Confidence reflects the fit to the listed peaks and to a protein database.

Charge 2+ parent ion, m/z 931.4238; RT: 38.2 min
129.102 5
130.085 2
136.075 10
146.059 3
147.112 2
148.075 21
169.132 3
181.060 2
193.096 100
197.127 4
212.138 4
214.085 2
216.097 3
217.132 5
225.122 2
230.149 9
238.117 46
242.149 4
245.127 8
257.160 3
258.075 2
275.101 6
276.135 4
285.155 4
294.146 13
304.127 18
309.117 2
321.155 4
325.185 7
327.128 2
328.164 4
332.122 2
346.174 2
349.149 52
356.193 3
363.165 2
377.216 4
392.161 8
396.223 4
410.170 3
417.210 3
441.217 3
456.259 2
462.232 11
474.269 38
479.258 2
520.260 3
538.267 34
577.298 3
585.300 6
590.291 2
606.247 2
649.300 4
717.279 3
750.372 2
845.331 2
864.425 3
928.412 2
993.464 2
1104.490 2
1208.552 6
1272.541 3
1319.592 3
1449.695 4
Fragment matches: 147.112 is y_1, 294.146 is y_2, 441.217 is y_3, 538.267 is y_4, 928.412 is y_7, 1272.541 is y_10, 349.149 is b_2, 462.232 is b_3, 590.291 is b_4, 129.102 is y_1-H2O, 130.085 is y_1-NH3, 230.149 is y_2-CH4SO, 276.135 is y_2-H2O, 377.216 is y_3-CH4SO, 474.269 is y_4-CH4SO, 649.300 is y_5-H2O, 864.425 is y_7-CH4SO, 993.464 is y_8-CH4SO, 1208.552 is y_10-CH4SO, 1449.695 is y_12-CH4SO, 332.122 is b_2-NH3, 193.096 is a_1, 321.155 is a_2, 216.097 is int. QS, 217.132 is int. PF-CO, 242.149 is int. QL, 245.127 is int. PF, 392.161 is int. PFM[Oxidation], 136.075 is immonium Y
First choice: [Carbamidomethyl]-YQLQSQENFEPFM[Oxidation]K (prob. 0.75); or something else (prob. 0.25)
Measured neutral mass: 1860.833 Da

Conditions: The peptides result from digestion with trypsin. Frag. method: HCD.